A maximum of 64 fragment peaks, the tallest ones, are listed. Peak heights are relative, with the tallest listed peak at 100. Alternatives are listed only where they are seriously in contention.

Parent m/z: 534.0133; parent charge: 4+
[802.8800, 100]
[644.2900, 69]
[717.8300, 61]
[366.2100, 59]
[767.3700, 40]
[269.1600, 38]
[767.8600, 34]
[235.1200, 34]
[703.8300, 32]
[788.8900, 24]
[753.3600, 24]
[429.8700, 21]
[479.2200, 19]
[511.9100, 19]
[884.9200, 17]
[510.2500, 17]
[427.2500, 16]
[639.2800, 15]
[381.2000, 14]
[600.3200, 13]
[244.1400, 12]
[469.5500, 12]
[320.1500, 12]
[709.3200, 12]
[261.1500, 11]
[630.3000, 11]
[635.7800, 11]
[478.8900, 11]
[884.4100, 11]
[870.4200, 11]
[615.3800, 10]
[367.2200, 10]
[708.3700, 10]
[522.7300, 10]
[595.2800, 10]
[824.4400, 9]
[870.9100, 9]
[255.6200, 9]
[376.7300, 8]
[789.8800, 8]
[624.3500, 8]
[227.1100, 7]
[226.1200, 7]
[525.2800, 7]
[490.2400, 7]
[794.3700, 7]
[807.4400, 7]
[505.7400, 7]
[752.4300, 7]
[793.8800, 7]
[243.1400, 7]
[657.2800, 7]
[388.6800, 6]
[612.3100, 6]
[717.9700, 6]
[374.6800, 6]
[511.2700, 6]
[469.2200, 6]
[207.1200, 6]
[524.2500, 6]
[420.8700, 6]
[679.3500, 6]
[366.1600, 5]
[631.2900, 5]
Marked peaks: 802.8800: b13++, 644.2900: b10++, 717.8300: b11++, 366.2100: y3, 767.3700: b12++, 269.1600: y2, 235.1200: internal PH, 429.8700: b10+++, 479.2200: b11+++ 13C, 511.9100: b12+++, 510.2500: b4, 639.2800: b5, 381.2000: b3, 600.3200: y5, 244.1400: b2, 320.1500: b5++, 709.3200: b11-NH3++, 635.7800: b10-NH3++, 478.8900: b11+++, 884.4100: b14++, 522.7300: b8-NH3++, 255.6200: b4++, 227.1100: b2-NH3, 794.3700: b13-NH3++, 793.8800: b13-H2O++, 388.6800: b6++, 511.2700: y4-H2O, 469.2200: internal AYPH, 679.3500: y11++
ID: SRHEEHERPEFVAYPHL
Est. probability: 0.99
Also possible: none close
Precursor mass error: +2.5 ppm | Explained intensity: 63% | Backbone bonds with an ion: 11 of 16 | Protein match: Cytochrome c oxidase subunit 6A1, mitochondrial (Cox6a1, P10818) | Protein positions: 63-79 | Neutral mass: 2132.024 Da

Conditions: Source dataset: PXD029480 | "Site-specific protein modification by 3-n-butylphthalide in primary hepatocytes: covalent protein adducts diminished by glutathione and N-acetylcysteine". Sample species: Rattus norvegicus. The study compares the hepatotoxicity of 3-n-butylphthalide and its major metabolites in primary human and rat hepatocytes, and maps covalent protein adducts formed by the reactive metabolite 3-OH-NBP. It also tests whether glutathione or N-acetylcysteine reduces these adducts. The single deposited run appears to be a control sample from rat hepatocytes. Digestion: trypsin. The peptides were measured on Q Exactive HF-X.